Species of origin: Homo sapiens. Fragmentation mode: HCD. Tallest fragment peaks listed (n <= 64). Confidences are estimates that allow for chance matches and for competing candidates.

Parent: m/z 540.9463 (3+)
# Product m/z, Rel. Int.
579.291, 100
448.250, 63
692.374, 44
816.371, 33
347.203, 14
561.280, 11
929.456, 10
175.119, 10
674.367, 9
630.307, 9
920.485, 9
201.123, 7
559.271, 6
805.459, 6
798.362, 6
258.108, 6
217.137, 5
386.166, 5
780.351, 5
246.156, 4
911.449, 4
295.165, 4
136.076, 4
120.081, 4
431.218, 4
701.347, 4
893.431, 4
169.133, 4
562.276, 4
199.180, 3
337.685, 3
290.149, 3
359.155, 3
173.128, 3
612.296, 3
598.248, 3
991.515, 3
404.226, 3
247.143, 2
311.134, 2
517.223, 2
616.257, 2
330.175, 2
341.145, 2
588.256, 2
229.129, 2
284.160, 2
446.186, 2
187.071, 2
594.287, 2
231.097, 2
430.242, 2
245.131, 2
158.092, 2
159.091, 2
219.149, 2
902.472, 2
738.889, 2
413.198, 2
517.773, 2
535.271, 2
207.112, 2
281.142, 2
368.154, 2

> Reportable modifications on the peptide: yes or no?
None.

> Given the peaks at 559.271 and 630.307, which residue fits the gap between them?
Peak-to-peak difference 71.036; matches alanine (A), residue mass 71.037.

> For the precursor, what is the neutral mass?
M = (m/z − 1.00728) × 3 = 1619.817 Da.

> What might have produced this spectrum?
LSTEQAADILMTTAR
Match confidence: very high

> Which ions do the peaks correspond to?
158.092	y1-NH3
173.128	a2
175.119	y1
187.071	AD internal
201.123	b2
217.137	LM-CO internal
229.129	y2-NH3
231.097	TE internal
245.131	LM internal
246.156	y2
258.108	EQ internal
281.142	y5-H2O++
284.160	b3-H2O
290.149	y5++
330.175	y3-NH3
337.685	y6-H2O++
341.145	TEQ-H2O internal
347.203	y3
359.155	TEQ internal
386.166	QAAD internal
413.198	b4-H2O
430.242	y4-H2O
446.186	STEQ internal
448.250	y4
535.271	prec-NH3+++
559.271	b5
561.280	y5-H2O
579.291	y5
612.296	b6-H2O
630.307	b6
674.367	y6-H2O
692.374	y6
701.347	b7
798.362	b8-H2O
805.459	y7
816.371	b8
902.472	y8-H2O
911.449	b9-H2O
920.485	y8
929.456	b9
991.515	y9

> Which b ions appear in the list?
b2, b5, b6, b7, b8 and b9.

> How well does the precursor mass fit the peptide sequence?
The calculated m/z comes out at 540.9469, for an error of -1.1 ppm.

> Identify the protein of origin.
Protein PAT1 homolog 1 (PATL1, Q86TB9), residues 604 to 618.